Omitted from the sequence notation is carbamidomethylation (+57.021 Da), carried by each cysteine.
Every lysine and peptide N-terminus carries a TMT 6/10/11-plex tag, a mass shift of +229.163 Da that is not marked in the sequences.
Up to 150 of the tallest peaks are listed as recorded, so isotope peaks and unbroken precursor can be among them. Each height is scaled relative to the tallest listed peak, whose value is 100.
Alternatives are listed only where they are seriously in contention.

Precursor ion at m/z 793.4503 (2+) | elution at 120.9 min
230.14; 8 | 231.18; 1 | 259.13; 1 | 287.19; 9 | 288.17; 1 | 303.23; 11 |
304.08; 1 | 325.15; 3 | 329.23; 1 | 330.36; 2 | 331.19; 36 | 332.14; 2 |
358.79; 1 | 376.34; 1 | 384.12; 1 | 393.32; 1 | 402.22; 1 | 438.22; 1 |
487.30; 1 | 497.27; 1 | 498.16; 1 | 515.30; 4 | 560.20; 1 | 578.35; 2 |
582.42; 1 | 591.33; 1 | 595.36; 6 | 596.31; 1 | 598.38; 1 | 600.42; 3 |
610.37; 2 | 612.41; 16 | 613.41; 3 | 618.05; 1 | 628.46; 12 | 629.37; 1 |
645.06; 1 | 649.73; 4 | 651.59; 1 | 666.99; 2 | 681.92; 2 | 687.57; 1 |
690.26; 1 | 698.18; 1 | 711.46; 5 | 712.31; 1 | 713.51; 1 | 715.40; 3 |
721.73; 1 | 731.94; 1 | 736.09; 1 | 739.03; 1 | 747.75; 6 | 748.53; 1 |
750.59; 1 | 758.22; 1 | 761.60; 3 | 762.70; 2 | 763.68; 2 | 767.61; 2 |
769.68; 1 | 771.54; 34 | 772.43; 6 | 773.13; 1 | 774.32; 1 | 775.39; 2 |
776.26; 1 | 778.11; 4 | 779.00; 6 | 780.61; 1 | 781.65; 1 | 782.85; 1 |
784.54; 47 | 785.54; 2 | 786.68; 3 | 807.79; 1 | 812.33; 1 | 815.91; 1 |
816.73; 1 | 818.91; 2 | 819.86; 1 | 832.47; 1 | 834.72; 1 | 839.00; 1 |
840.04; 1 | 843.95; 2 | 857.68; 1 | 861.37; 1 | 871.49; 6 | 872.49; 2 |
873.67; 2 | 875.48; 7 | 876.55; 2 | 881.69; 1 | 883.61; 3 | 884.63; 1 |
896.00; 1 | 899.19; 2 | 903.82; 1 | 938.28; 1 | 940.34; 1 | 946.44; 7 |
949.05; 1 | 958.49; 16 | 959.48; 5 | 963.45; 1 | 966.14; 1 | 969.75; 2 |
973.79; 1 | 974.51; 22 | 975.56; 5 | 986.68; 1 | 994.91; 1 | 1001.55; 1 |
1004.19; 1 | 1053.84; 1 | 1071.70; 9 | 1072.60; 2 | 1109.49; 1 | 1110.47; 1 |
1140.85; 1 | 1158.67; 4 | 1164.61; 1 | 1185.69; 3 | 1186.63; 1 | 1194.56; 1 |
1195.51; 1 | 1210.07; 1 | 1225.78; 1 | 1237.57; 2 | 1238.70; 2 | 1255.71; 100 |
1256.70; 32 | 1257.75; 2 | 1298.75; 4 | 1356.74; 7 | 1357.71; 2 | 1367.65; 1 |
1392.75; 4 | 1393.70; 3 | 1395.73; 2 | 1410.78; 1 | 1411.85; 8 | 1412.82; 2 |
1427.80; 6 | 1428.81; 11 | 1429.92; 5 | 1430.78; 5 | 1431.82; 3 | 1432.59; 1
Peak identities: 612.41 y(5), 711.46 y(6), 871.49 y(7), 958.49 y(8), 1071.70 y(9), 1158.67 y(10), 1255.71 y(11), 331.19 b(1), 628.46 b(4), 715.40 b(5), 875.48 b(6), 974.51 b(7), 1185.69 b(9), 1298.75 b(10), 1411.85 b(11), 595.36 y(5)-17, 303.23 a(1), 600.42 a(4), 784.54 p-18^2+, 596.31 y(5)-17 iso1, 613.41 y(5) iso1, 629.37 b(4) iso1, 712.31 y(6) iso1, 872.49 y(7) iso1, 876.55 b(6) iso1, 959.48 y(8) iso1, 975.56 b(7) iso1, 1072.60 y(9) iso1, 1186.63 b(9) iso1, 1256.70 y(11) iso1, 1412.82 b(11) iso1
Leading candidate: TPSISCVPNLIR, confident
Modifications: only the fixed ones
Theoretical neutral mass: 1584.8861 Da
Precursor error: -0.0 ppm
Intensity explained: 58%
Cleavages seen: 10 of 11
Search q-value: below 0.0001
Species: Homo sapiens
Residues whose order the peaks leave open: P8-N9

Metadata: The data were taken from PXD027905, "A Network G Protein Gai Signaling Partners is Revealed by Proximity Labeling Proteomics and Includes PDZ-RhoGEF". Sample: Homo sapiens. Reduction with DTT, chloroacetamide alkylation, trypsin digestion, C18 desalting, TMT10plex labeling, pooled, high-pH reversed-phase fractionation into 8 fractions; nano-LC C18 50 cm, Orbitrap Fusion, multinotch SPS-MS3 quantitation. Proteins were subjected to digestion with trypsin. Setup: Orbitrap Fusion, CID. Fragment masses are of low resolution, good to about 0.5 m/z.